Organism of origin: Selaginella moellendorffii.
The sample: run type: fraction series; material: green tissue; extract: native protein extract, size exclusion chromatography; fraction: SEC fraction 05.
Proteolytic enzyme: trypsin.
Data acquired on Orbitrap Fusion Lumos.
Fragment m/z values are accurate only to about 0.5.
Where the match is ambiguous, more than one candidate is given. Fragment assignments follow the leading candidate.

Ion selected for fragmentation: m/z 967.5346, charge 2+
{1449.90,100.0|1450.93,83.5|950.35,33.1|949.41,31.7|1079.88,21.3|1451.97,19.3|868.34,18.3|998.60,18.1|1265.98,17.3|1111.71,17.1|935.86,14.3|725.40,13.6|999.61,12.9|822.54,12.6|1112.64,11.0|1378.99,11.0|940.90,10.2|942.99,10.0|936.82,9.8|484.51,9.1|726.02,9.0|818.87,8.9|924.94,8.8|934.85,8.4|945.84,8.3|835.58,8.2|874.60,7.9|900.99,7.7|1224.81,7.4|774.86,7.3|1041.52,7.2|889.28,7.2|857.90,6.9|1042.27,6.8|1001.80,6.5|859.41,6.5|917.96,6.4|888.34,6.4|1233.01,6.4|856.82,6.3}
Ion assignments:
940.90,a9
1079.88,y9
1265.98,y11
1378.99,y12
1449.90,y13
1450.93,y13 iso1
Rank 1: VKEQAISVLSELFSQQK (90%)
Mods: none
Calculated monoisotopic mass: 1933.0520 Da
Precursor mass error: +1.3 ppm
Matched intensity: 39%
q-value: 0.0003
Order not fixed by the main ion series: V1-Q4, S7-V8, L9-K17